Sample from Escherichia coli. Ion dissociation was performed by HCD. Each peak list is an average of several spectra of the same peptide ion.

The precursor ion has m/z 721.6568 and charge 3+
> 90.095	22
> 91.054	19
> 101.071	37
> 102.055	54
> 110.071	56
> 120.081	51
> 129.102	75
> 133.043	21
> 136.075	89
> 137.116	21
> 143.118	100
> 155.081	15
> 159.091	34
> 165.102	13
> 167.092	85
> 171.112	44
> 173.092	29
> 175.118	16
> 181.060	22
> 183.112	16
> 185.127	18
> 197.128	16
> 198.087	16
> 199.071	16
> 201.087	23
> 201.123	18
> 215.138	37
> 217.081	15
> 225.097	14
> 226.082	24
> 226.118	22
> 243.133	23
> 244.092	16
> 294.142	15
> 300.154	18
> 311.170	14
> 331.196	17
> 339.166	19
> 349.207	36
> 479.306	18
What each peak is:
129.102  y1-H2O+
225.097  b2-H2O+
226.082  b2-NH3+
339.166  b3-NH3+
101.071  a1+
102.055  Imm-E
110.071  Imm-H
120.081  Imm-F
159.091  Imm-W
Potential peptides: {"QNLATFCQT[Carbamidomethyl]WDDENVH[Carbamidomethyl]K": "35%", "QNLATFCQT[Carbamidomethyl]WDD[Carbamidomethyl]ENVHK": "10%", "QNLATFCQT[Carbamidomethyl]WDDE[Carbamidomethyl]NVHK": "10%", "QNLATFCQT[Carbamidomethyl]WD[Carbamidomethyl]DENVHK": "10%"}
Too few site-determining ions to place the modification firmly.